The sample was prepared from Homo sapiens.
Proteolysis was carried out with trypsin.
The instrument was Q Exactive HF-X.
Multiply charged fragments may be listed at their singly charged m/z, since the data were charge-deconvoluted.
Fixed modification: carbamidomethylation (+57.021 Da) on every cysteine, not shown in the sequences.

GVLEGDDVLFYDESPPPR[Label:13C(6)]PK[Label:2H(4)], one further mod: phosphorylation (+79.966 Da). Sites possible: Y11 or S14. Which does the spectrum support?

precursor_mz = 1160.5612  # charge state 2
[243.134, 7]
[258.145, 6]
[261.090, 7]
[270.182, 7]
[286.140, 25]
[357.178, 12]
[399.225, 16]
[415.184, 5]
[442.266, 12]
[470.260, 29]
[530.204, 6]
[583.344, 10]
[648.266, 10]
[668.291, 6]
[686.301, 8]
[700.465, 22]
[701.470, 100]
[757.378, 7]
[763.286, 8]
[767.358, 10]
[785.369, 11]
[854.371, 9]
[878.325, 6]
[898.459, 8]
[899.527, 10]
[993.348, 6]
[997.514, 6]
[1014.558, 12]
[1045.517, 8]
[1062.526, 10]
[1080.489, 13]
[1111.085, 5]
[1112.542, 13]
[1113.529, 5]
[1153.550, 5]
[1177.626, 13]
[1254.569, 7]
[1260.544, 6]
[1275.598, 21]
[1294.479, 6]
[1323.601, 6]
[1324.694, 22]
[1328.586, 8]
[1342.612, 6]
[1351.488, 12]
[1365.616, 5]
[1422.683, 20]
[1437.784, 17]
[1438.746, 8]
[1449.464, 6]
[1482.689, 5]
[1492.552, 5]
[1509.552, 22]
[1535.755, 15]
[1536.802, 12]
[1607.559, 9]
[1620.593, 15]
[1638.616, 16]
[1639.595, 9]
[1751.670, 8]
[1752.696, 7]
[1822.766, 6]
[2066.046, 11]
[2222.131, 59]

Agreement with y8 at 997.514, y9 at 1112.542 and b12 at 1323.601 is found for S14 but not for Y11. The site is S14, and the peptide is written GVLEGDDVLFYDES[Phospho]PPPR[Label:13C(6)]PK[Label:2H(4)].

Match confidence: very strong
Interpreted peaks: y6 = 701.470, y11-H3PO4 = 1324.694, y10 = 1275.598, y11 = 1422.683, y12-H3PO4 = 1437.784, b4 = 399.225, y12 = 1535.755, y9 = 1112.542, y10-H3PO4 = 1177.626, y9-H3PO4 = 1014.558, b8 = 785.369, y18-H3PO4 = 2066.046, b8-H2O = 767.358, y8-H3PO4 = 899.527, b10 = 1045.517, b7 = 686.301, b9 = 898.459, a8 = 757.378, b3 = 270.182, int. LE = 243.134, y8 = 997.514, b7-H2O = 668.291, b12 = 1323.601, int. LEGD = 415.184